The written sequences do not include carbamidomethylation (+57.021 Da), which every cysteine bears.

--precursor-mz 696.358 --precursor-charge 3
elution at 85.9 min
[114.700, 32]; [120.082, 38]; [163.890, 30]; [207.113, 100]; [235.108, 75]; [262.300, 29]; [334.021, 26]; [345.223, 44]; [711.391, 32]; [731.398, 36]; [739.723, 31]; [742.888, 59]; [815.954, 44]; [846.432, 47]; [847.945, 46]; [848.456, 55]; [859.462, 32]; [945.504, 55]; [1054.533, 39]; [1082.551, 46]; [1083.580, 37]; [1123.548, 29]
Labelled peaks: 120.082 immonium F; 207.113 a2; 235.108 b2; 345.223 y3; 731.398 y7; 742.888 y14++; 846.432 y8; 847.945 y16++; 945.504 y9; 1082.551 y10
Putative peptide: SFASPLLAM(ox)AHVDLTGDGLR
Est. probability: 90%
Not ruled out: nothing close
Mods: oxidation on M9; Calculated mass: 2086.0517 Da; Order not shown by the fragments: S1-F2, A3-S4, P5-L6, L7-A10, L14-D17, G18-R20

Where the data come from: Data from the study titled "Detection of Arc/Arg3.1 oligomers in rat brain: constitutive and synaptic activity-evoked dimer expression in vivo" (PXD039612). The origin of the sample is Rattus norvegicus. Digest: trypsin. Setup: Orbitrap Exploris 480, HCD.